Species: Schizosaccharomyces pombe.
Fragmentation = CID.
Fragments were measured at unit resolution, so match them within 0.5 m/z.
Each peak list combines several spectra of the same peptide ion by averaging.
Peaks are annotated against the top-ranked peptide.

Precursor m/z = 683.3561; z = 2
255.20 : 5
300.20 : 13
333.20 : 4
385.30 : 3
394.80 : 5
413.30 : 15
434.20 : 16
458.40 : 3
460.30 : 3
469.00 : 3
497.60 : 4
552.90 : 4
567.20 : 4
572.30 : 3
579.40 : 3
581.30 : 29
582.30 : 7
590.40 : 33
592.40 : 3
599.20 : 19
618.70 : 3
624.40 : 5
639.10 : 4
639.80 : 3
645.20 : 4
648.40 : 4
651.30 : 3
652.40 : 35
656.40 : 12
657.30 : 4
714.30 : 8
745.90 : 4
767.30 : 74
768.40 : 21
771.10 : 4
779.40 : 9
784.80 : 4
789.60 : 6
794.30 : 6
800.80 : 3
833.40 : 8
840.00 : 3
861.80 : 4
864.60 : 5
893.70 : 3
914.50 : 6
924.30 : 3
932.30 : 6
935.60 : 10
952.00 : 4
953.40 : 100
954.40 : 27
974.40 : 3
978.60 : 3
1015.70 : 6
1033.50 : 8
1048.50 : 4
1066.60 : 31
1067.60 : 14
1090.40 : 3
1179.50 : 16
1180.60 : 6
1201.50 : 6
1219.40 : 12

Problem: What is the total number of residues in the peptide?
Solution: 12 amino acid residues.

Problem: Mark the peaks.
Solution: 333.20 -> y3 +GEK, 434.20 -> y4 +T, 652.40 -> y6 +AF, 767.30 -> y7 +D, 953.40 -> y8 +W, 1066.60 -> y9 +L, 1179.50 -> y10 +I, 590.40 -> y10^2, 639.80 -> y11^2 +V, 300.20 -> b3 +SVI, 413.30 -> b4 +L, 599.20 -> b5 +W, 714.30 -> b6 +D, 1033.50 -> b9 +AFT, 1090.40 -> b10 +G, 1048.50 -> y9-18, 914.50 -> b8-18, 1201.50 -> b11-18, 385.30 -> a4, 581.30 -> y5 or b5-18, 768.40 -> y7 M+1, 954.40 -> y8 M+1, 1067.60 -> y9 M+1, 1180.60 -> y10 M+1

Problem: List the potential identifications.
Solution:
1. SVILWDAFTGEK: near certain, 99%

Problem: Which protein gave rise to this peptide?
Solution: GID complex subunit 7 (gid7, Q9UT85), residues 278 to 289.